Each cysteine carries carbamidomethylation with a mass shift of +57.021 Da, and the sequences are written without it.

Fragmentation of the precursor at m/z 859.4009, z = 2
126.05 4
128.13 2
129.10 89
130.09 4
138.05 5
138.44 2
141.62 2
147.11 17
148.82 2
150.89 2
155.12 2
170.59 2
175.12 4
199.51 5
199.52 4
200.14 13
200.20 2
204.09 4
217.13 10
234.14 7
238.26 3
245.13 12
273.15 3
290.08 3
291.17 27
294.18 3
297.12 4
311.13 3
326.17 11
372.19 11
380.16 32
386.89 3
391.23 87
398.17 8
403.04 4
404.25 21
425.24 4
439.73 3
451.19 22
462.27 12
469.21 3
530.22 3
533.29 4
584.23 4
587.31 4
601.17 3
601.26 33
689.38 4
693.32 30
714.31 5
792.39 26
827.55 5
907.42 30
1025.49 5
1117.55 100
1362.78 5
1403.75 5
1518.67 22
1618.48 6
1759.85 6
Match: AKGDNDPIDVCEIGSK [very strong]
Calculated monoisotopic mass: 1716.7989 Da
Precursor error: -6.8 ppm
Backbone bonds with an ion: 11 of 15
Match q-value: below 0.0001
Protein's organism: Schistosoma mansoni
Residues the ladder does not order: A1-K2, G3-D4, N5-D6, P7-I8
Fragment assignments:
129.10,y1-H2O
130.09,y1-NH3
147.11,y1
200.14,b2
234.14,y2
273.15,y3-H2O
290.08,internal CE
291.17,y3
326.17,internal DPI
372.19,b4
404.25,y4
425.24,internal PIDV
469.21,b5-NH3
533.29,y5
584.23,b6-NH3
601.26,b6
693.32,y6
714.31,internal PIDVCE
792.39,y7
907.42,y8
1025.49,b10
1117.55,y10
1518.67,y14

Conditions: Sample origin: Schistosoma mansoni. Conditions of this sample: material: esophageal fragment of adult worm; time: adult, 45 days after mouse infection. The protease used was trypsin. MS/MS acquired on Q Exactive HF.